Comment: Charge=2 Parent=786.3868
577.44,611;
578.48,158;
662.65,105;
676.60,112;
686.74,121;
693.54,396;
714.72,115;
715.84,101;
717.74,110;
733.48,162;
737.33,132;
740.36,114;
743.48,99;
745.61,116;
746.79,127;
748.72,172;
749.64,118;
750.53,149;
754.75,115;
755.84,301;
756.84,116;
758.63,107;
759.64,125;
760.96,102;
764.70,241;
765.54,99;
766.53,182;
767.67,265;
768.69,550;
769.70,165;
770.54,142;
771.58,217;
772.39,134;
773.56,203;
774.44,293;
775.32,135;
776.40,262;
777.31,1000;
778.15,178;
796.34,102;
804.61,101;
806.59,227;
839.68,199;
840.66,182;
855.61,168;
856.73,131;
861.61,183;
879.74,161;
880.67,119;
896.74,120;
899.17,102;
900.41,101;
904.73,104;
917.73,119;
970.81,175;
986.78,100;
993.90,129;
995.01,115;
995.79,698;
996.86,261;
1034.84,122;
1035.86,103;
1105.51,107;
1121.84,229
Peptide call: FTMASDLLSTGDSVK
Reliability: highly likely, 90%
Mods: none | Chemical formula: C67H110N16O25S | Calculated monoisotopic mass: 1570.7549 Da | Error: +2.7 ppm | Intensity explained: 19% | Residues whose order the peaks leave open: F1-A4, D6-L7, S9-K15
Fragment assignments: y7 at 693.54; y8 at 806.59; y10 at 1034.84; y11 at 1121.84; b7 at 766.53; b8-H2O at 861.61; precursor-H2O^2 at 777.31

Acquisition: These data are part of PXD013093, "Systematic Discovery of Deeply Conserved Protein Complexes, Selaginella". Sampled organism(s): Selaginella moellendorffii. Sample details: run type: fraction series; material: green tissue; extract: native protein extract, size exclusion chromatography; fraction: SEC fraction 20. For digestion, trypsin was used. Source instrument: Orbitrap Fusion Lumos. Fragments were measured at unit resolution, so match them within 0.5 m/z.